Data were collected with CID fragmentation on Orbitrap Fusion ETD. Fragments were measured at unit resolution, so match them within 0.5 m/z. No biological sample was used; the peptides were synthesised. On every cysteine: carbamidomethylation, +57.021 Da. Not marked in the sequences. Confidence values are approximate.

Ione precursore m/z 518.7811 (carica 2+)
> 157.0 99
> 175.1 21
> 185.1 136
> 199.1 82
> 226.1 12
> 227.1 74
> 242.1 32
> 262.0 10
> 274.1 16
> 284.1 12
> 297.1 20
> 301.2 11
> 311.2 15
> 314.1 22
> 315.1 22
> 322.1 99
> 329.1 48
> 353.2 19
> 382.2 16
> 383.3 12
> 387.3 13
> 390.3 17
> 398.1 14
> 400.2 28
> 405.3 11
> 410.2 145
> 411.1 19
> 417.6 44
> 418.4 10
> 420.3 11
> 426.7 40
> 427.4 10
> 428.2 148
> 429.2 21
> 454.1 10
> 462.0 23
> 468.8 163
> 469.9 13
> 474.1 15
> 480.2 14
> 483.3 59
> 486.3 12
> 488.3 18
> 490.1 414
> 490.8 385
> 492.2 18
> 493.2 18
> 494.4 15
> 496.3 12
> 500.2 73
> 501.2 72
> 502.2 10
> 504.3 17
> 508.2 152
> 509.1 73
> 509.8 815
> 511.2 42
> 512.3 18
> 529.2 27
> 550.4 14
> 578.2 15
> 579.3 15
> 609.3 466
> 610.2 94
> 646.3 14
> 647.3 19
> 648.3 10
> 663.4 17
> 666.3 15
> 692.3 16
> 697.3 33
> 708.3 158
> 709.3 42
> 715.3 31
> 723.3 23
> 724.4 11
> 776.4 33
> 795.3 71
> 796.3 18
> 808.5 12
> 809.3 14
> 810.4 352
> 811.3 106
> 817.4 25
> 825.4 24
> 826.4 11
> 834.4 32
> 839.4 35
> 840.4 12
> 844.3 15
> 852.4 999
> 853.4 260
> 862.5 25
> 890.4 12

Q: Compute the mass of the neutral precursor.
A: 1035.548 Da, which is the difference m/z − 1.00728 multiplied by 2.

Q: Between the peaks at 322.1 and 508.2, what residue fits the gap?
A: The observed gap, 186.1, agrees with the residue mass of tryptophan (W), 186.1.

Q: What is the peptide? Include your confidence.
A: AIGSVTWFR [99%]

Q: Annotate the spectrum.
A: 175.1 [y1]; 322.1 [y2]; 508.2 [y3]; 609.3 [y4]; 708.3 [y5]; 795.3 [y6]; 852.4 [y7]; 426.7 [y7^2]; 483.3 [y8^2]; 185.1 [b2]; 242.1 [b3]; 329.1 [b4]; 428.2 [b5]; 529.2 [b6]; 715.3 [b7]; 862.5 [b8]; 490.1 [y3-18]; 410.2 [b5-18]; 511.2 [b6-18]; 697.3 [b7-18]; 400.2 [a5]; 157.0 [y1-18 or a2]; 509.8 [precursor-18^2]; 411.1 [b5-18 13C]; 429.2 [b5 13C]; 512.3 [b6-18 13C]; 610.2 [y4 13C]; 709.3 [y5 13C]; 796.3 [y6 13C]; 853.4 [y7 13C]